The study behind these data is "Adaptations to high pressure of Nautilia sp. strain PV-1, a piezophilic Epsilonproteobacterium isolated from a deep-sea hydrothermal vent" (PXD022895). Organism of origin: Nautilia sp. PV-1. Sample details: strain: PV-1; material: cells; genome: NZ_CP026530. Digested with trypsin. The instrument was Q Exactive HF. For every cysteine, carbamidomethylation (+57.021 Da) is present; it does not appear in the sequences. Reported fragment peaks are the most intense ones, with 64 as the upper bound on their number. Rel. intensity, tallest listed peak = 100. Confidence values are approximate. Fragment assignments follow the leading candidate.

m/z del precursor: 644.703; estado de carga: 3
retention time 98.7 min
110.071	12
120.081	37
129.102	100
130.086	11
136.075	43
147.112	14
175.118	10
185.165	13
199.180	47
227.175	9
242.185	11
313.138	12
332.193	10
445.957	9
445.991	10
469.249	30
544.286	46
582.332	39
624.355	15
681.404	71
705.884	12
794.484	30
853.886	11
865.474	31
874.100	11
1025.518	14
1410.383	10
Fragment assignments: 147.112 is y1+ +K, 332.193 is y3+ +NA, 469.249 is y4+ +H, 582.332 is y5+ +I, 681.404 is y6+ +V, 794.484 is y7+ +L, 624.355 is y11++, 242.185 is b2+ +LK, 1025.518 is b9+, 129.102 is y1-H2O+, 130.086 is y1-NH3+, 110.071 is immonium H
Shortlist:
1. LKELNSPENLLVIHNAK (very strong)
Modifications: none
Calculated monoisotopic mass: 1931.0840 Da
Explained intensity: 53%
Backbone bonds with an ion: 9 of 16
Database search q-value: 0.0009
Observed mass: 1931.087 Da
Order not fixed by the main ion series: L1-K2, E3-S6, P7-N9, N15-A16